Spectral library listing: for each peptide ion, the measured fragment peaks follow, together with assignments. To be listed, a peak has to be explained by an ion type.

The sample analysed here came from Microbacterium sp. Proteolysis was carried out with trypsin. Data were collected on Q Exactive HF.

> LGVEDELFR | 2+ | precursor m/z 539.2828
86.097 999 imm L/I
175.119 162 y1
564.310 182 y4
679.339 314 y5
808.384 563 y6
964.466 375 y8
ID confidence: 0.99